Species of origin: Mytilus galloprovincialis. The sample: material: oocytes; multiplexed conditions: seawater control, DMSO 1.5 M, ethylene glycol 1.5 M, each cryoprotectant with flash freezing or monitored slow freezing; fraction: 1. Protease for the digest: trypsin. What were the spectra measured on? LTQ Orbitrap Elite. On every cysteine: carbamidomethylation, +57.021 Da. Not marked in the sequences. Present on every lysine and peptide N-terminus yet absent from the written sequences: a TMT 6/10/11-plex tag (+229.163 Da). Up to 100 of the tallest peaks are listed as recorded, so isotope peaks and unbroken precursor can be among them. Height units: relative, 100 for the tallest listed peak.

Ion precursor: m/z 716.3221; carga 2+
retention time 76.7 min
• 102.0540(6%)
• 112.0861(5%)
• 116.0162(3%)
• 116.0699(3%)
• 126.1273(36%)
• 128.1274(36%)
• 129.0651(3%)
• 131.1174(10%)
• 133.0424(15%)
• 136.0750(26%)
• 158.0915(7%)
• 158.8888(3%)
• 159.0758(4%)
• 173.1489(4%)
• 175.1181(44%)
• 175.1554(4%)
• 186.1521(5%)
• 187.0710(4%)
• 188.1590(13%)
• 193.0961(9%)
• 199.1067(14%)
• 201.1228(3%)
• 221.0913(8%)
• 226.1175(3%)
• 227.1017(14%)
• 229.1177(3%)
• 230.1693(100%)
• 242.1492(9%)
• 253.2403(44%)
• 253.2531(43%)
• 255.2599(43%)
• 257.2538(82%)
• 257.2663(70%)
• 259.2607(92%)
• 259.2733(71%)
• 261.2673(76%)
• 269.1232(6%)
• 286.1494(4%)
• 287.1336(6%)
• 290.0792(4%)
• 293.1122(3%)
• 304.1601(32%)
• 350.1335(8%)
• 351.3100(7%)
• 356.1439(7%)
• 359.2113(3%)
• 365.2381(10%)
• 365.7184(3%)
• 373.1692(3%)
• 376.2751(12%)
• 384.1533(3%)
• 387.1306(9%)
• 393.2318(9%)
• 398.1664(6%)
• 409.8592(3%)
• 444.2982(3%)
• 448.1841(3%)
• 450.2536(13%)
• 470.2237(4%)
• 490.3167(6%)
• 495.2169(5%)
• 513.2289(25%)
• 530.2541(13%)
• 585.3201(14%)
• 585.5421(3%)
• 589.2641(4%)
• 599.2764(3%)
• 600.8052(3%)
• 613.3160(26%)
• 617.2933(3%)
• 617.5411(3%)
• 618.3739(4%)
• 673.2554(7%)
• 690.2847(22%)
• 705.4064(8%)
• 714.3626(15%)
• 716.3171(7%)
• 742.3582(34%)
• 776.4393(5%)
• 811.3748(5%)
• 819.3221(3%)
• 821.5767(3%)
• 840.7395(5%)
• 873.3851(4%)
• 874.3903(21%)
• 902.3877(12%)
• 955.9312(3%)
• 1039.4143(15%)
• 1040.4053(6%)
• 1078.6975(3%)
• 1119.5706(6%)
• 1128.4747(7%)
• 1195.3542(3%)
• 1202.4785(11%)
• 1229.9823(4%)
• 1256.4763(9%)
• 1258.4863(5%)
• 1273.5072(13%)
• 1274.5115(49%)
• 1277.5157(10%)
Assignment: YGYECPEER
Assignment confidence: 0.99
Other candidates: none
Precursor mass error: -3.0 ppm
Explained intensity: 40%
Residues whose order the peaks leave open: P6-E7
Labelled peaks: 102.0540: immonium E, 112.0861: immonium R-NH3, 126.1273: reporter ion, 128.1274: reporter ion, 133.0424: immonium C(cam), 136.0750: immonium Y, 158.0915: y1-NH3, 175.1181: y1, 230.1693: tag ion, 286.1494: y2-H2O, 287.1336: y2-NH3, 304.1601: y2, 350.1335: internal GYE, 356.1439: internal PEE, 365.2381: a1, 387.1306: internal ECP, 393.2318: b1, 450.2536: b2, 513.2289: y4-NH3, 530.2541: y4, 585.3201: a3, 613.3160: b3, 673.2554: y5-NH3, 690.2847: y5, 714.3626: a4, 716.3171: parent 2+, 742.3582: b4, 819.3221: y6, 874.3903: a5, 902.3877: b5, 1039.4143: y8, 1128.4747: b7